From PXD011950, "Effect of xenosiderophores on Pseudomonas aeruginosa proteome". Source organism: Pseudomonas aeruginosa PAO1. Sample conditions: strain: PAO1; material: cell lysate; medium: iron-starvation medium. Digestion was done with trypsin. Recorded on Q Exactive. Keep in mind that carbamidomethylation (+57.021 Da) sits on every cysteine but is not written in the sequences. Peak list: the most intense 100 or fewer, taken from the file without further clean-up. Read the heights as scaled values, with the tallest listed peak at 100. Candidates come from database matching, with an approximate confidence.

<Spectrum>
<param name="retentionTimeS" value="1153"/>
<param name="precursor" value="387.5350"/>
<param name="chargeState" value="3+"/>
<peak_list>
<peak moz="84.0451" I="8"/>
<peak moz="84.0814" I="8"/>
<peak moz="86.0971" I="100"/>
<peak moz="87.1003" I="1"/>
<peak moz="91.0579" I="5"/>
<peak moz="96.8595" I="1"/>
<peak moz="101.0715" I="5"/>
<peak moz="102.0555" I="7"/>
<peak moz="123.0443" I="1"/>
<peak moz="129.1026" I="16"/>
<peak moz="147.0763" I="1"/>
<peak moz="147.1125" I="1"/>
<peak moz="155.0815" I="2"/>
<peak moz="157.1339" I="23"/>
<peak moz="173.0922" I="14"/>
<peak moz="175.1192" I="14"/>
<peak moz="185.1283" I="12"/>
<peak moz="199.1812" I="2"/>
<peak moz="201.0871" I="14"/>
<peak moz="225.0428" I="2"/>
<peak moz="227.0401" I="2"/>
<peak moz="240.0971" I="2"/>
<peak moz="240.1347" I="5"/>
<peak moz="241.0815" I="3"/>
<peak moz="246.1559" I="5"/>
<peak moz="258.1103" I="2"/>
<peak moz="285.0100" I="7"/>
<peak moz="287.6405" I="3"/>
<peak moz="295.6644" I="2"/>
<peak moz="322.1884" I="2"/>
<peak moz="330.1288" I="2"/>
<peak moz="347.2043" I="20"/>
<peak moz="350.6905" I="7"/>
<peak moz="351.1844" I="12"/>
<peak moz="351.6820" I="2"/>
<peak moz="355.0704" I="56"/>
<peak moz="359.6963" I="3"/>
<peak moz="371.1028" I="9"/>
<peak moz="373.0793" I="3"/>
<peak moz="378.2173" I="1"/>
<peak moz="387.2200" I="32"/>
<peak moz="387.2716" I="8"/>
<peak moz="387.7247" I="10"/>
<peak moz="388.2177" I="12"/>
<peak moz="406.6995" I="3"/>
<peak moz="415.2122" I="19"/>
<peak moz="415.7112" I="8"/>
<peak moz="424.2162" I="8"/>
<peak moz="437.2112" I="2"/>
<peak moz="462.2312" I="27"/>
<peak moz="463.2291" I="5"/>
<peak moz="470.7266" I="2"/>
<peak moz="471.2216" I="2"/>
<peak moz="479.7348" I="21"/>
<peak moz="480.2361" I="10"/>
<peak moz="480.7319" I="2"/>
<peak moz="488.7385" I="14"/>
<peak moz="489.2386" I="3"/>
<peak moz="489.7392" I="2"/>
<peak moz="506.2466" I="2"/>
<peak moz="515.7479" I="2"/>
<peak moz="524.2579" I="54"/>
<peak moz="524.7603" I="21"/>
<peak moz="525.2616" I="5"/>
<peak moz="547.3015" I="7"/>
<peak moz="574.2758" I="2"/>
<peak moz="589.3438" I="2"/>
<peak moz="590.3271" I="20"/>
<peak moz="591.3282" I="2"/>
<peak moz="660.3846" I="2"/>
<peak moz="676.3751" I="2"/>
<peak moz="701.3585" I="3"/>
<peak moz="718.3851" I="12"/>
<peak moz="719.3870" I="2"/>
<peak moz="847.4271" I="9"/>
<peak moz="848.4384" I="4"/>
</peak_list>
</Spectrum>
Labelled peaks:
  175.1192 y1
  246.1559 y2
  347.2043 y3
  462.2312 y4
  590.3271 y5
  295.6644 y5^2
  718.3851 y6
  359.6963 y6^2
  847.4271 y7
  424.2162 y7^2
  488.7385 y8^2
  524.2579 y9^2
  185.1283 b2
  701.3585 y6-NH3
  350.6905 y6-H2O^2
  351.1844 y6-NH3^2
  415.2122 y7-H2O^2
  479.7348 y8-H2O^2
  515.7479 y9-NH3^2
  157.1339 a2
  155.0815 int TA-H2O
  173.0922 int TA
  201.0871 int AE
  240.0971 int EQ-H2O
  258.1103 int EQ
  330.1288 int AEE
  84.0451 imm(E-H2O)
  84.0814 imm(K-NH3)
  86.0971 imm(L/I)
  101.0715 imm(Q)
  102.0555 imm(E)
  87.1003 imm(L/I)+i
  415.7112 y7-H2O^2+i
  480.2361 y8-H2O^2+i
  489.2386 y8^2+i
  489.7392 y8^2+2i
  524.7603 y9^2+i
  525.2616 y9^2+2i
  591.3282 y5+i
  719.3870 y6+i
Assignment: LAEEQKDTAR
Estimated probability: 99%
Modifications: none | Elemental formula: C47H81N15O19 | Error: -0.1 ppm | Explained intensity: 70% | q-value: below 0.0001 | Protein match: TPR repeat-containing protein PA4667 (PA4667, P42810) | Position in protein: 346-355 | Neutral mass: 1159.583 Da | Order not shown by the fragments: none